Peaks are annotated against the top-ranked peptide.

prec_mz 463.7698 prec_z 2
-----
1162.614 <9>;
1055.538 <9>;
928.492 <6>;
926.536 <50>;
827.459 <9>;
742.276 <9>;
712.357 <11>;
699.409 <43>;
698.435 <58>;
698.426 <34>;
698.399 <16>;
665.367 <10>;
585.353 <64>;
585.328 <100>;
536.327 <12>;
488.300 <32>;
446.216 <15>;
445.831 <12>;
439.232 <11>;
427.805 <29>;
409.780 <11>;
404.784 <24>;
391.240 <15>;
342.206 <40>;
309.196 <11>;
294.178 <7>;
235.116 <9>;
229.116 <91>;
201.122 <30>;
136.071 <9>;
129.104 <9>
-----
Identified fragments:
y2 +FK: 294.178
y3 +P: 391.240
y5 +PP: 585.328
y6 +L: 698.426
y7 +E: 827.459
b2 +VE: 229.116
b3 +L: 342.206
a2: 201.122
internal PPPF: 439.232
Best candidate: VELPPPFK (98%)
Calculated mass: 925.5273 Da | Share of listed intensity explained: 42% | Source protein: Phosphatase 1B (D915_008880, A0A4E0R4Y3) | Protein positions: 44-51 | Organism: Fasciola hepatica | Precursor neutral mass: 925.525 Da

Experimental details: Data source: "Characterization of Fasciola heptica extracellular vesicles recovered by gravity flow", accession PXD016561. The biological source of the sample is Fasciola hepatica. The sample: material: extracellular vesicles from excretory-secretory products; time: adult stage, 5 h culture; extract: gravity flow dialysis isolation. Digest: trypsin.